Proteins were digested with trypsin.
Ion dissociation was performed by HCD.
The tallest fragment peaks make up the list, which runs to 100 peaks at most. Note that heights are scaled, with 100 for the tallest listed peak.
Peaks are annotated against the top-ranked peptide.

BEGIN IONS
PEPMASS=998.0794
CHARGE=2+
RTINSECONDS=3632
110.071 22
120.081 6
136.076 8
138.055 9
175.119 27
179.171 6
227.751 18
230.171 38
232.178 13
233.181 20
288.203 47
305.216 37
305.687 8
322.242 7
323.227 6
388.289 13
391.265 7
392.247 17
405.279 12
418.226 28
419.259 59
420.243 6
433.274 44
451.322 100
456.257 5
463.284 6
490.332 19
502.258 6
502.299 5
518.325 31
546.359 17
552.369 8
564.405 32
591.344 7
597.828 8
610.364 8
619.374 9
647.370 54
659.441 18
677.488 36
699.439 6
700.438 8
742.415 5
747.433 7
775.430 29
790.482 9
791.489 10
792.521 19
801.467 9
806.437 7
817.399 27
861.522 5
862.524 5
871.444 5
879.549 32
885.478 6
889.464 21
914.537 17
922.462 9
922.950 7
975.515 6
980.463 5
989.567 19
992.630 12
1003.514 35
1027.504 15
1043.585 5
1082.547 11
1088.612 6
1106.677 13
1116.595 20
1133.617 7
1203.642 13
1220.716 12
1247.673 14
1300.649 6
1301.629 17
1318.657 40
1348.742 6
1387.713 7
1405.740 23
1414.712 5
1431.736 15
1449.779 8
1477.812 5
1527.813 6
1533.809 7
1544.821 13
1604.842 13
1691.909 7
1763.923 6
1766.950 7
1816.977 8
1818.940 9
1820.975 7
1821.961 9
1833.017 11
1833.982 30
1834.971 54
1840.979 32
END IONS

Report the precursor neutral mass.
(m/z − 1.00728) × 2 = 1994.144 Da.

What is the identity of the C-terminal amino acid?
It is lysine (K).

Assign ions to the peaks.
305.216: cleaved tag
391.265: a1
419.259: b1
451.322: y1
490.332: a2
518.325: b2
564.405: y2
619.374: a3
647.370: b3
677.488: y3
747.433: a4
775.430: b4
792.521: y4
862.524: y5-NH3
879.549: y5
889.464: b5
975.515: a6
989.567: prec-NH3++
992.630: y6
1003.514: b6
1106.677: y7
1116.595: b7
1203.642: b8
1220.716: y8
1300.649: b9-H2O
1301.629: b9-NH3
1318.657: b9
1414.712: b10-NH3
1431.736: b10
1477.812: y10
1527.813: b11-NH3
1544.821: b11

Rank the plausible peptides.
{"(+304.21)-NVEQNNLSDLIK(+304.21)": 0.90}

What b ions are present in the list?
b1, b2, b3, b4, b5, b6, b7, b8, b9, b10 and b11.

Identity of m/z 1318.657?
m/z 1318.657 is identified as b9, representing the first 9 residues (NVEQNNLSD), charge 1+.

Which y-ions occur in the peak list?
y1, y2, y3, y4, y5, y6, y7, y8 and y10.